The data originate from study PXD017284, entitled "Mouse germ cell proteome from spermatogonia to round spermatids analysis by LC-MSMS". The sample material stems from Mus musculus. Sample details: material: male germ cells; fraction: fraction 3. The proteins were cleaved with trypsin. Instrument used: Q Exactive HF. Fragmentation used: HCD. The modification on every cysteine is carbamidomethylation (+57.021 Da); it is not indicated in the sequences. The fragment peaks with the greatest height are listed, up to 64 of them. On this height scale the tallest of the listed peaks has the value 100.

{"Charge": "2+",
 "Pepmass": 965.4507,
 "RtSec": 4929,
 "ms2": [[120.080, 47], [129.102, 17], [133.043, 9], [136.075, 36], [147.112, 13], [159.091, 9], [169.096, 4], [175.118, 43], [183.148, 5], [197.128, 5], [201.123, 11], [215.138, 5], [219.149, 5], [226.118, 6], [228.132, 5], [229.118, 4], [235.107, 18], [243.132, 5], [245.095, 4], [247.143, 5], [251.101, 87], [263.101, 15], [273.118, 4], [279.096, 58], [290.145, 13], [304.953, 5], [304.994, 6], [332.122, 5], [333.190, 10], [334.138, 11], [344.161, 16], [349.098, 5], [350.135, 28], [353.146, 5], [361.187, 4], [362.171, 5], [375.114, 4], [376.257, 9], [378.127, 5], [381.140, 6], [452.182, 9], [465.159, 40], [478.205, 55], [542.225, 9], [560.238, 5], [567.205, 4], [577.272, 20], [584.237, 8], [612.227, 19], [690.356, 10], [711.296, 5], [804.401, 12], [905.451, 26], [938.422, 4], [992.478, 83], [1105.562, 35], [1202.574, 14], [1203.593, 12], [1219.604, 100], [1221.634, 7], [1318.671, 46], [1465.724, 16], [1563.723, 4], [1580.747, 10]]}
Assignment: DYADFVNLSTNLVGMDR
Probability: 0.99
Chemical formula: C83H128N22O29S
Calculated mass: 1928.8938 Da
Bond coverage: 14 of 16
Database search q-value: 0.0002
Source protein: Conserved oligomeric Golgi complex subunit 2 (Cog2, Q921L5)
Position in protein: 67-83
Protein's organism: Mus musculus
Precursor neutral mass: 1928.887 Da
Residues whose order the peaks leave open: D1-Y2, G14-M15
Peak annotations:
m/z 1219.604: y11
m/z 251.101: a2
m/z 992.478: y9
m/z 279.096: b2
m/z 478.205: y4
m/z 120.080: imm. F
m/z 1318.671: y12
m/z 175.118: y1
m/z 465.159: b4
m/z 136.075: imm. Y
m/z 1105.562: y10
m/z 350.135: b3
m/z 905.451: y8
m/z 577.272: y5
m/z 612.227: b5
m/z 235.107: internal-YA
m/z 263.101: internal-DF
m/z 1202.574: y11-NH3
m/z 290.145: y2
m/z 804.401: y7
m/z 334.138: internal-ADF
m/z 201.123: internal-LS
m/z 690.356: y6
m/z 219.149: internal-FV-CO
m/z 228.132: internal-NL
m/z 332.122: b3-H2O
m/z 247.143: internal-FV
m/z 711.296: b6
m/z 362.171: internal-DFV
m/z 361.187: internal-FVN
m/z 273.118: y2-NH3
m/z 938.422: b8